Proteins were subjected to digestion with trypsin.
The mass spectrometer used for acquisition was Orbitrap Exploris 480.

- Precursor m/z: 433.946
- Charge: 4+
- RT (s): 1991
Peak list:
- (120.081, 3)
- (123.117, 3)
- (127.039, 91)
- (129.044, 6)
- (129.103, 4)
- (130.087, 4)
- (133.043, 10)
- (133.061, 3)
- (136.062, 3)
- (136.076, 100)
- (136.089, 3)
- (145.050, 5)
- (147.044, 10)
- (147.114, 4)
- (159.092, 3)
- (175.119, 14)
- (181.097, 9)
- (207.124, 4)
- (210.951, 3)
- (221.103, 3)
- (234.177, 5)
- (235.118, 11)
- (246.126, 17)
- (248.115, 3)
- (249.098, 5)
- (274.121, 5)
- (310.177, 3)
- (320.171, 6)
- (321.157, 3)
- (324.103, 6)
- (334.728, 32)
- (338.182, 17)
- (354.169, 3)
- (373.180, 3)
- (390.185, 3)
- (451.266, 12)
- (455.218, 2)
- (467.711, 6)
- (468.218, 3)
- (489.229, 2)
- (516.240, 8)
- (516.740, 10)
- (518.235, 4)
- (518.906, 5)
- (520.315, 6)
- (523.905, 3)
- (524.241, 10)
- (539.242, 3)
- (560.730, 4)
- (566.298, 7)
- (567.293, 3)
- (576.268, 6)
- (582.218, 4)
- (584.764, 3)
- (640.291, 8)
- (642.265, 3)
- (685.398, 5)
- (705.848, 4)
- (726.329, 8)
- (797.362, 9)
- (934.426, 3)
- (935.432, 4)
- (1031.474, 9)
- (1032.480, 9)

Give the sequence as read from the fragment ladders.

Neutral precursor mass: 1731.755 Da, from m/z 433.946 at charge 4+.

y fragments, read from the C-terminus, starting with one water and one proton (19.018):
y1 175.119: +156.101 = R
y2 338.182: +163.063 = Y
y3 451.266: +113.084 = L/I
y4 566.298: +115.032 = D
y5 726.329: +160.031 = C(+57.02)
y6 797.362: +71.033 = A
y7 934.426: +137.064 = H
y8 1031.474: +97.048 = P
Taking the last y ion from MH+ leaves 701.29 = a gap that this step does not resolve

Sequence with mass gaps: <gap 701.29>PHAC[Carbamidomethyl]DLYR. L is written for L/I.

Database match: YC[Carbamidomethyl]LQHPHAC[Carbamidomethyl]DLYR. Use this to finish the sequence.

- YC[Carbamidomethyl]LQH: calculated 701.296, observed 701.29
Calculated mass 1731.761 Da; observed 1731.755 Da.

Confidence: very strong, 99%
Ions assigned: y1+ = 175.12 | y2+ = 338.18 | y3+ = 451.27 | y4+ = 566.30 | y5+ = 726.33 | y6+ = 797.36 | y7+ = 934.43 | y7++ = 467.71 | y8+ = 1031.47 | y8++ = 516.24 | y9++ = 584.76 | y9+++ = 390.19 | y12+++ = 523.91 | b2+ = 324.10 | y2-H2O+ = 320.17 | y2-NH3+ = 321.16 | y10-NH3++ = 640.29 | internal C[Carbamidomethyl]LQH = 539.24 | imm(C(cam)) = 133.04 | imm(Y) = 136.08 | y8+ M+1 = 1032.48